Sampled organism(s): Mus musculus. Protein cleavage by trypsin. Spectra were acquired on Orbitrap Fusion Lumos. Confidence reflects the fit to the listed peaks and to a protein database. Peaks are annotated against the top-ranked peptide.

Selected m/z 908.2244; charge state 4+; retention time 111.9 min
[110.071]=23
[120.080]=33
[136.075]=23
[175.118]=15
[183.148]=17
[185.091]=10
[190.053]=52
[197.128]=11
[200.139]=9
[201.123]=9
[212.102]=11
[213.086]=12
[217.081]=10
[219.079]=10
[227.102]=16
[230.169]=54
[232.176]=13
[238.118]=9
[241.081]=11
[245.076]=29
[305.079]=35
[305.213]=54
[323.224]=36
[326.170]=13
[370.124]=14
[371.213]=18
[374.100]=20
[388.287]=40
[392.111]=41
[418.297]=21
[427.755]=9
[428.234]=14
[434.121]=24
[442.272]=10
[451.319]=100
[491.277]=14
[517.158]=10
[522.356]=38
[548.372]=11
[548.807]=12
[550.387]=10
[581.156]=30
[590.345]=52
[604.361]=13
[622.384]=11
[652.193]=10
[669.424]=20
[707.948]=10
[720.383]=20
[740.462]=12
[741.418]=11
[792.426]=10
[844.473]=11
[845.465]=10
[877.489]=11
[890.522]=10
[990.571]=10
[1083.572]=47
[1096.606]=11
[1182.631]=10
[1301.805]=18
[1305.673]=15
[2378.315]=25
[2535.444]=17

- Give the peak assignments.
  y1 +K[TMTpro] 451.319
y2 +A 522.356
y3 +F 669.424
y4 +A 740.462
y6 +K[TMTpro]E 1301.805
y7^2+ +L 707.948
y14 2535.444
b1 +[Acetyl]-M[Oxidation] 190.053
b2 +D 305.079
b3 +E 434.121
b4 +M[Oxidation] 581.156
b5 +A 652.193
b2-CH4SO 241.081
b3-CH4SO 370.124
b4-CH4SO 517.158
DEM[Oxidation]-H2O internal 374.100
DEM[Oxidation] internal 392.111
imm(F) 120.080
intact tag 305.213

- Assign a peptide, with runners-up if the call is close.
  [Acetyl]-M[Oxidation]DEM[Oxidation]ATTQISK[TMTpro]DELDELK[TMTpro]EAFAK[TMTpro] - 99%